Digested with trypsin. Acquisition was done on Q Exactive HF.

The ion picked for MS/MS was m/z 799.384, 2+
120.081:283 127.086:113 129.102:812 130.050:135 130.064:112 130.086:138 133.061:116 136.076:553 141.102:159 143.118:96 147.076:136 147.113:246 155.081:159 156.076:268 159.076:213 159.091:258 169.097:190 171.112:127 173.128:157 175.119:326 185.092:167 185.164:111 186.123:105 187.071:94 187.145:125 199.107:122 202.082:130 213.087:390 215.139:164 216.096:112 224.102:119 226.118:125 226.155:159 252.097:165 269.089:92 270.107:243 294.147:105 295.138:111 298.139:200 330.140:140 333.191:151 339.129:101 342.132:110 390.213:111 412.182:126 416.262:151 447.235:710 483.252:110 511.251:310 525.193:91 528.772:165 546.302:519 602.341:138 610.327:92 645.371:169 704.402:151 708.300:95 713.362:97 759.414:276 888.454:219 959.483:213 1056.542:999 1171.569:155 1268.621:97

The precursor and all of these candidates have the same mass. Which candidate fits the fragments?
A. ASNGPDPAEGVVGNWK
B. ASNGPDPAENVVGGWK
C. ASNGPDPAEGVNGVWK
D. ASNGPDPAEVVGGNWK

B: ASNGPDPAENVVGGWK.

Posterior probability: 0.99
Interpreted peaks:
* 129.102 = y1-H2O
* 130.086 = y1-NH3
* 147.113 = y1
* 159.076 = b2
* 159.091 = imm. W
* 270.107 = int. GPD
* 298.139 = int. PAE
* 330.140 = b4
* 333.191 = y2
* 390.213 = y3
* 412.182 = int. PAEN
* 447.235 = y4
* 511.251 = int. PAENV
* 525.193 = b6-NH3
* 528.772 = y10++
* 546.302 = y5
* 645.371 = y6
* 759.414 = y7
* 888.454 = y8
* 959.483 = y9
* 1056.542 = y10
* 1171.569 = y11
* 1268.621 = y12